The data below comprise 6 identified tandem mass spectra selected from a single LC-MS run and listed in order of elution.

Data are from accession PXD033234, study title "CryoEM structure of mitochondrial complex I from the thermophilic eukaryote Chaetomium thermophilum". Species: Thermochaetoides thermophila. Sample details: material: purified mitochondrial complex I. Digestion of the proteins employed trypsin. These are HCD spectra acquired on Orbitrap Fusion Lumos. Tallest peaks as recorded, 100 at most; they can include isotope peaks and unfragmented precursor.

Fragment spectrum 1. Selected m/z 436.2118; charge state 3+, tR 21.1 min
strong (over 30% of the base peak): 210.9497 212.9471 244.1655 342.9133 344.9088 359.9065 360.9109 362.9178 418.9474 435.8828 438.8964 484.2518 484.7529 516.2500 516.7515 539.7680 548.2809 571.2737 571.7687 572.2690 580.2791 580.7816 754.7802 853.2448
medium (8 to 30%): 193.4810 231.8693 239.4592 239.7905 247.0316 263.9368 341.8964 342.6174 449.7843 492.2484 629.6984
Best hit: FQGRPNDM(+15.99)TPK (prob. 0.90)
Fragment matches:
- y2, 244.1655
- y9-CH4SO 2+, 484.2518
- y9-CH4SO 2+ M+1, 484.7529
- y4, 492.2484
- y9 2+, 516.2500
- y9 2+ M+1, 516.7515
- y10-CH4SO 2+, 548.2809
- y10-H2O 2+, 571.2737
- y10-NH3 2+, 571.7687
- y10-NH3 2+ M+1, 572.2690
- y10 2+, 580.2791
- y10 2+ M+1, 580.7816

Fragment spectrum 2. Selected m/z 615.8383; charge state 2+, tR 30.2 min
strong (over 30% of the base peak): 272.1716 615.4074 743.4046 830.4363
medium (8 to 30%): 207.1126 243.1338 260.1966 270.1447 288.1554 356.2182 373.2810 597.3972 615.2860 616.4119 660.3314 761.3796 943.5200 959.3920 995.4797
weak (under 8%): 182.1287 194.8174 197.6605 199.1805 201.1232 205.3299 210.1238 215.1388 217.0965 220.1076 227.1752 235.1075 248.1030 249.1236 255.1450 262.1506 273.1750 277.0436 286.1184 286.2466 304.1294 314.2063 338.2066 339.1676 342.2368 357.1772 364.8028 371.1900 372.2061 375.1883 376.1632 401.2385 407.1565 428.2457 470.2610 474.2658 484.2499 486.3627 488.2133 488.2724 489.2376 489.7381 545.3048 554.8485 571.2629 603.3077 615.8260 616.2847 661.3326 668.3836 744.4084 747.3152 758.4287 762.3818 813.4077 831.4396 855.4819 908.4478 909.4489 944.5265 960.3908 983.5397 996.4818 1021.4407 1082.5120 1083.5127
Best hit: SSIISPTPTATR (prob. 0.90)
Fragment matches:
- b3-H2O, 270.1447
- b3, 288.1554
- int(SII), 314.2063
- int(TPTA), 371.1900
- y7 2+, 372.2061
- b4, 401.2385
- b5-H2O, 470.2610
- b5, 488.2724
- y5, 545.3048
- y7, 743.4046
- y7 M+1, 744.4084
- y8-NH3, 813.4077
- y8, 830.4363
- y8 M+1, 831.4396
- y9, 943.5200
- y9 M+1, 944.5265

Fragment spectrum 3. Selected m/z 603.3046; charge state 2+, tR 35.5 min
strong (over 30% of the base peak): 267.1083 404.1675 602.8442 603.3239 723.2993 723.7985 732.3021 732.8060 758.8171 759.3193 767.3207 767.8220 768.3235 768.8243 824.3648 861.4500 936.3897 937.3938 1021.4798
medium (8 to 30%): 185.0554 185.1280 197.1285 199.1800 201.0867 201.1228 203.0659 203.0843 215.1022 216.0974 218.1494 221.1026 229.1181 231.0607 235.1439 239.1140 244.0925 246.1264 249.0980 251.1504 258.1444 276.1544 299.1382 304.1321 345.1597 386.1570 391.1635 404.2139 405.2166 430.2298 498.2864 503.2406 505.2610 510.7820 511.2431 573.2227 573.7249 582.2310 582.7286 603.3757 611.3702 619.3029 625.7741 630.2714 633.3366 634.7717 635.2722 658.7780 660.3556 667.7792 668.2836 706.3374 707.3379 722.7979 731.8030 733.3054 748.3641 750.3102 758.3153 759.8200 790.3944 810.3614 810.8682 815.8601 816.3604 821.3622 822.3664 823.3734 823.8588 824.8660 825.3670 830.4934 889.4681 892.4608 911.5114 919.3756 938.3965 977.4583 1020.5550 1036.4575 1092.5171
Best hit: IAC(+57.02)LDMNLQK (prob. 0.90)
Fragment matches:
- b2, 185.1280
- y2-NH3, 258.1444
- b3, 345.1597
- y8 2+, 511.2431
- y5, 633.3366
- y6, 748.3641
- y7, 861.4500
- y8, 1021.4798
- y9, 1092.5171
Likely also present: EHHTFGSDDHLGEALYYVDDSNTGAEK (5+, m/z 602.27): b2 267.1083, y2 276.1544, b3 404.1675, y4 404.2139, y5 505.2610, y6 619.3029, y7 706.3374, y8 821.3622, y9 936.3897

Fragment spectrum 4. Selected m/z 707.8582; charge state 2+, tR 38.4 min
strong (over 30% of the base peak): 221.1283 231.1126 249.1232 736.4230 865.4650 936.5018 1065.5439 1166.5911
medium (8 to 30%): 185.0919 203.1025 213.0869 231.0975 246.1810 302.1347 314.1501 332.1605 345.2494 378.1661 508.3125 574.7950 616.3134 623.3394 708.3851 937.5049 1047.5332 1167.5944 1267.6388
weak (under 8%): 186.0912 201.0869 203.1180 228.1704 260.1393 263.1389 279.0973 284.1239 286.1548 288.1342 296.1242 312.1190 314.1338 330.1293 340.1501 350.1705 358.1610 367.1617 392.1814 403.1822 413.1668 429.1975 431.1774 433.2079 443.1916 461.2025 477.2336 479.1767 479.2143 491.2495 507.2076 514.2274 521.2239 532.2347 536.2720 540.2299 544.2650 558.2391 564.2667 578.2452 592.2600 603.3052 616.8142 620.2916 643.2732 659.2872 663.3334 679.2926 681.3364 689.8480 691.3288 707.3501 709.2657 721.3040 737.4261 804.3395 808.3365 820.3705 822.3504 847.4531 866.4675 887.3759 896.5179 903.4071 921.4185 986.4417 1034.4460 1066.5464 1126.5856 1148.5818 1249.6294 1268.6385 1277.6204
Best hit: FTTEAEIDYVVK (prob. 0.99)
Fragment matches:
- int(TT-H2O), 185.0919
- int(EA), 201.0869
- int(TT), 203.1025
- int(TE-H2O), 213.0869
- a2, 221.1283
- y2-H2O, 228.1704
- int(TE), 231.0975
- b2-H2O, 231.1126
- y2, 246.1810
- b2, 249.1232
- int(YV), 263.1389
- int(DY), 279.0973
- int(TEA-H2O), 284.1239
- int(TEA), 302.1347
- int(EAE-H2O), 312.1190
- int(EAE), 330.1293
- b3-H2O, 332.1605
- int(EID-H2O), 340.1501
- y3, 345.2494
- b3, 350.1705
- int(EID), 358.1610
- int(DYV), 378.1661
- int(IDY), 392.1814
- int(TTEA), 403.1822
- int(AEID), 429.1975
- int(TEAE), 431.1774
- b4-H2O, 461.2025
- int(DYVV), 477.2336
- b4, 479.2143
- int(IDYV), 491.2495
- y4, 508.3125
- int(EIDY), 521.2239
- b5-H2O, 532.2347
- y10-H2O 2+, 574.7950
- y5, 623.3394
- b6, 679.2926
- y6, 736.4230
- y6 M+1, 737.4261
- y7-H2O, 847.4531
- y7, 865.4650
- y7 M+1, 866.4675
- y8, 936.5018
- y8 M+1, 937.5049
- y9-H2O, 1047.5332
- y9, 1065.5439
- y9 M+1, 1066.5464
- y10-H2O, 1148.5818
- y10, 1166.5911
- y10 M+1, 1167.5944
- y11-H2O, 1249.6294
- y11, 1267.6388
- y11 M+1, 1268.6385

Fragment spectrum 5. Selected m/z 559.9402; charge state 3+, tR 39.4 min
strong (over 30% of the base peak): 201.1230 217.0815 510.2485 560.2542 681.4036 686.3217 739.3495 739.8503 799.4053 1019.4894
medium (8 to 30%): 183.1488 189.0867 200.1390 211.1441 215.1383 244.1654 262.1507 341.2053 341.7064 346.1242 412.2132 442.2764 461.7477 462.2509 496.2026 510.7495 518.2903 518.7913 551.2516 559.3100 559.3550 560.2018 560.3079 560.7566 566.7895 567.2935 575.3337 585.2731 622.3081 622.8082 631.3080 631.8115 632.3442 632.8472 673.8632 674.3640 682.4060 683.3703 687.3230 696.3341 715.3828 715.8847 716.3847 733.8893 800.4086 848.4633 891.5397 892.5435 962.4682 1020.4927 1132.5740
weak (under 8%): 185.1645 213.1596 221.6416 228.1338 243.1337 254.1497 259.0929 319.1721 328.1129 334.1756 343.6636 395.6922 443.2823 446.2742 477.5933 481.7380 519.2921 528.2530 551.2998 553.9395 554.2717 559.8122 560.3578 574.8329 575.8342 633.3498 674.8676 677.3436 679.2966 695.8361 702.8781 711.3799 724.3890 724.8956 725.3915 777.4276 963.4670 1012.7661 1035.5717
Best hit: SLSEELGYLTGHESR (prob. 0.99)
Fragment matches:
- b2, 201.1230
- y2, 262.1507
- int(SEE-H2O), 328.1129
- int(LGY), 334.1756
- y6 2+, 343.6636
- int(SEE), 346.1242
- y8 2+, 481.7380
- y9 2+, 510.2485
- y9 2+ M+1, 510.7495
- y4, 528.2530
- precursor-H2O 3+, 553.9395
- precursor-H2O 3+ M+1, 554.2717
- y10 2+, 566.7895
- y10 2+ M+1, 567.2935
- y5, 585.2731
- y11-H2O 2+, 622.3081
- y11-H2O 2+ M+1, 622.8082
- y11 2+, 631.3080
- y11 2+ M+1, 631.8115
- y6, 686.3217
- y6 M+1, 687.3230
- y12 2+, 695.8361
- y12 2+ M+1, 696.3341
- y13 2+, 739.3495
- y13 2+ M+1, 739.8503
- y7, 799.4053
- y7 M+1, 800.4086
- y8, 962.4682
- y8 M+1, 963.4670
- y9, 1019.4894
- y9 M+1, 1020.4927
- y10, 1132.5740

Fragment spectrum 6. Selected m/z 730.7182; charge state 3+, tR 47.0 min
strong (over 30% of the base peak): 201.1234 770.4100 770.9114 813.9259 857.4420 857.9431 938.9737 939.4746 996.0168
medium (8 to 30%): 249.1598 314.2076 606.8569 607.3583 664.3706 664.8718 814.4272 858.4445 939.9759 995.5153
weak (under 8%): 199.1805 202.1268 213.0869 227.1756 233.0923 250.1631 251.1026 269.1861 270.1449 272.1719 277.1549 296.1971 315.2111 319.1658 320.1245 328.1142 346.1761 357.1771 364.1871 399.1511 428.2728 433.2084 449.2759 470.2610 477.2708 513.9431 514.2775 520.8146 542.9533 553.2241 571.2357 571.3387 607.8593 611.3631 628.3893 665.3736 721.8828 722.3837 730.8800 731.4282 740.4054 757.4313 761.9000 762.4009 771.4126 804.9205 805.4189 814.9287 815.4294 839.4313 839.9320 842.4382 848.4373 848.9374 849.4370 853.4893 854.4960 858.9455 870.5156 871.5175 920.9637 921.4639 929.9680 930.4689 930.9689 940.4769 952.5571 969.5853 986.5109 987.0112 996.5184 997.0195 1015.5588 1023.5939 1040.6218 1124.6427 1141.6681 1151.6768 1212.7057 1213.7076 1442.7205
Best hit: SLLYSSPDDATAVLESLRPR (prob. 0.99)
Fragment matches:
- int(LL-CO), 199.1805
- b2, 201.1234
- b2 M+1, 202.1268
- int(PD), 213.0869
- int(LL), 227.1756
- int(YS-H2O), 233.0923
- int(LY-CO), 249.1598
- int(LY-CO) M+1, 250.1631
- int(YS), 251.1026
- y2, 272.1719
- int(LY), 277.1549
- b3-H2O, 296.1971
- b3, 314.2076
- b3 M+1, 315.2111
- int(PDD), 328.1142
- int(LYS-H2O), 346.1761
- int(LYS), 364.1871
- int(PDDA), 399.1511
- y3, 428.2728
- a4, 449.2759
- b4, 477.2708
- y9 2+, 520.8146
- int(PDDATA), 571.2357
- y10 2+, 571.3387
- y11 2+, 606.8569
- y11 2+ M+1, 607.3583
- y11 2+ M+2, 607.8593
- y5-NH3, 611.3631
- y5, 628.3893
- y12 2+, 664.3706
- y12 2+ M+1, 664.8718
- y12 2+ M+2, 665.3736
- y13 2+, 721.8828
- y13 2+ M+1, 722.3837
- y6-NH3, 740.4054
- y6, 757.4313
- y14-NH3 2+, 761.9000
- y14-NH3 2+ M+1, 762.4009
- y14 2+, 770.4100
- y14 2+ M+1, 770.9114
- y14 2+ M+2, 771.4126
- y15-H2O 2+, 804.9205
- y15-H2O 2+ M+1, 805.4189
- y15 2+, 813.9259
- y15 2+ M+1, 814.4272
- y15 2+ M+2, 814.9287
- y15 2+ M+3, 815.4294
- y16-H2O 2+, 848.4373
- y16-H2O 2+ M+1, 848.9374
- y16-H2O 2+ M+2, 849.4370
- y7-NH3, 853.4893
- y7-NH3 M+1, 854.4960
- y16 2+, 857.4420
- y16 2+ M+1, 857.9431
- y16 2+ M+2, 858.4445
- y16 2+ M+3, 858.9455
- y7, 870.5156
- y7 M+1, 871.5175
- y17-H2O 2+, 929.9680
- y17-H2O 2+ M+1, 930.4689
- y17-H2O 2+ M+2, 930.9689
- y17 2+, 938.9737
- y17 2+ M+1, 939.4746
- y17 2+ M+2, 939.9759
- y17 2+ M+3, 940.4769
- y8-NH3, 952.5571
- y8, 969.5853
- y18-H2O 2+, 986.5109
- y18-H2O 2+ M+1, 987.0112
- y18 2+, 995.5153
- y18 2+ M+1, 996.0168
- y18 2+ M+2, 996.5184
- y18 2+ M+3, 997.0195
- y9-NH3, 1023.5939
- y9, 1040.6218
- y10-NH3, 1124.6427
- y10, 1141.6681
- y11, 1212.7057
- y11 M+1, 1213.7076